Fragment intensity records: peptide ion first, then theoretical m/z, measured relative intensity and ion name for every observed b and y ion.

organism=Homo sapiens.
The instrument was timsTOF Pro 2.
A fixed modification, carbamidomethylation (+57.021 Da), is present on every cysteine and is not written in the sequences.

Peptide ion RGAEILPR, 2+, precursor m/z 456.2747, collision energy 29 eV
272.172; 32 y2 / 385.256; 25 y3 / 414.210; 37 b4 / 498.340; 42 y4 / 527.294; 85 b5 / 627.382; 48 y5 / 640.378; 100 b6 / 698.420; 34 y6
737.430; 68 b7 / 755.441; 67 y7

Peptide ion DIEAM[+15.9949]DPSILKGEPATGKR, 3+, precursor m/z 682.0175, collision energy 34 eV
229.118; 44 b2 / 315.190; 29 y6²⁺ / 358.161; 45 b3 / 429.198; 44 b4 / 472.270; 39 y9²⁺ / 528.812; 46 y10²⁺ / 532.320; 27 y5 / 576.233; 24 b5
629.373; 34 y6 / 677.396; 64 y13²⁺ / 691.260; 41 b6 / 734.910; 42 y14²⁺ / 758.416; 20 y7 / 808.427; 28 y15²⁺ / 815.437; 41 y8 / 843.946; 67 y16²⁺
908.467; 100 y17²⁺ / 943.532; 24 y9 / 988.429; 22 b9 / 1056.616; 9 y10 / 1169.700; 12 y11 / 1353.785; 25 y13

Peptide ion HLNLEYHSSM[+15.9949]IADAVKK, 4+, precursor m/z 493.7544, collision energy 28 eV
223.160; 98 y4²⁺ / 251.150; 7 b2 / 365.193; 45 b3 / 374.276; 69 y3 / 445.313; 82 y4 / 454.225; 57 b7²⁺ / 478.277; 71 b4 / 541.257; 83 b9²⁺
560.340; 82 y5 / 607.320; 100 b5 / 614.774; 74 b10²⁺ / 631.377; 70 y6 / 671.316; 88 b11²⁺ / 744.461; 32 y7 / 747.867; 55 y13²⁺ / 764.348; 94 b13²⁺
770.383; 28 b6 / 907.442; 29 b7 / 1081.506; 46 b9

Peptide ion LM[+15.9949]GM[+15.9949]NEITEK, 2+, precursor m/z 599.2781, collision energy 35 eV
261.127; 100 b2 / 276.155; 58 y2 / 377.203; 94 y3 / 465.184; 46 b4 / 490.287; 38 y4 / 708.269; 42 b6 / 733.373; 57 y6 / 821.353; 46 b7
880.408; 47 y7 / 937.430; 50 y8 / 1051.443; 68 b9 / 1084.465; 68 y9

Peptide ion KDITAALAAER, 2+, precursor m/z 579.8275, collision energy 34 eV
304.162; 83 y2 / 357.213; 22 b3 / 446.236; 19 y4 / 529.298; 35 b5 / 559.320; 72 y5 / 600.335; 56 b6 / 630.357; 79 y6 / 701.394; 65 y7
713.419; 41 b7 / 802.442; 100 y8 / 915.526; 54 y9 / 1030.553; 47 y10

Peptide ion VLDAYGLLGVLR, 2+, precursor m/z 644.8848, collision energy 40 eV
619.309; 100 b6 / 670.461; 20 y6 / 727.482; 54 y7 / 890.546; 55 y8 / 1076.610; 75 y10

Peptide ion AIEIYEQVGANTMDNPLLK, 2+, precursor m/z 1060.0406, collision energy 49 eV
314.171; 46 b3 / 427.255; 52 b4 / 470.334; 87 y4 / 584.377; 60 y5 / 590.318; 58 b5 / 699.404; 29 y6 / 719.361; 8 b6 / 830.444; 100 y7
847.420; 31 b7 / 931.492; 44 y8 / 946.488; 23 b8 / 1003.509; 42 b9 / 1045.535; 39 y9 / 1116.572; 19 y10 / 1173.593; 65 y11 / 1188.589; 38 b11
1272.662; 60 y12 / 1289.637; 38 b12 / 1400.720; 49 y13 / 1529.763; 29 y14 / 1692.826; 41 y15